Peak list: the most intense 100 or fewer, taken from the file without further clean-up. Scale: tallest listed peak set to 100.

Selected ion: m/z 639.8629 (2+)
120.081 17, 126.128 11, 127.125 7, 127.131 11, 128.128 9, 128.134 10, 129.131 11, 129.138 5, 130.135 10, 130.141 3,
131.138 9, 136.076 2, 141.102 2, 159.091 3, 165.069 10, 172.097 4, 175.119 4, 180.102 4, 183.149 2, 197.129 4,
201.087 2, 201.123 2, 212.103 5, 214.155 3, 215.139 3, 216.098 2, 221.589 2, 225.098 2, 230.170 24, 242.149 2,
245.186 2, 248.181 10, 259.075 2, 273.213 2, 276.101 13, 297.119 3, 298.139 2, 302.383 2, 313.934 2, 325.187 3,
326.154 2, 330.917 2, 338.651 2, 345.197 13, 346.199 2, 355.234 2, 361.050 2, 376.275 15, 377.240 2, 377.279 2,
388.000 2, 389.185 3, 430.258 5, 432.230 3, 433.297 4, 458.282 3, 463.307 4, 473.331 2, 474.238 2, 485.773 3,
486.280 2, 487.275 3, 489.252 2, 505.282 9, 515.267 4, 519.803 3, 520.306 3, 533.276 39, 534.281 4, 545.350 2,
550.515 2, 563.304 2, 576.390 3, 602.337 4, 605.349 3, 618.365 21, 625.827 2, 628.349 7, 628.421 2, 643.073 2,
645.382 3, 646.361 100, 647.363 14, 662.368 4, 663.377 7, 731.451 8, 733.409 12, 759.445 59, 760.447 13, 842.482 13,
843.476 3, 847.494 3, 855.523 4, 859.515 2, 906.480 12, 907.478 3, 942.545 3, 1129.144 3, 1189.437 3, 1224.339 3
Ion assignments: y2 (245.186) | y7 (847.494) | b1 (345.197) | b2 (432.230) | b3 (533.276) | b4 (646.361) | b5 (759.445) | b6 (906.480) | y3-H2O (355.234) | b3-H2O (515.267) | b4-H2O (628.349) | b6-CH4SO (842.482) | a3 (505.282) | a4 (618.365) | a5 (731.451) | internal TL-H2O (197.129) | internal QL-CO (214.155) | internal TL (215.139) | internal QL (242.149) | internal M[+15.9949]Q (276.101) | internal IM[+15.9949]Q (389.185) | cleaved tag (230.170) | reporter (126.128) | reporter (127.125) | reporter (127.131) | reporter (128.128) | reporter (128.134) | reporter (129.131) | reporter (129.138) | reporter (130.135) | reporter (130.141) | reporter (131.138) | b1 13C (346.199) | b3 13C (534.281) | b4 13C (647.363) | b5 13C (760.447) | b6 13C (907.478)
Candidate peptides: {"[+229.1629]-DSTLIM[+15.9949]QLL": "99%"}
Mass error: +0.7 ppm
Explained intensity: 68%
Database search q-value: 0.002
Peptide ends: one end was not made by the enzyme
Order not fixed by the main ion series: none

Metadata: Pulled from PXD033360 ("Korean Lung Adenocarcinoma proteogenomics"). The origin of the sample is Homo sapiens. Recorded for this sample: material: lung tissue; clinical group: never-smoker lung adenocarcinoma without EGFR or ALK alteration; extract: tryptic peptides, high-pH reversed-phase fraction, global proteome; fraction: 5. The sample was digested using trypsin. Measured on Q Exactive (HCD).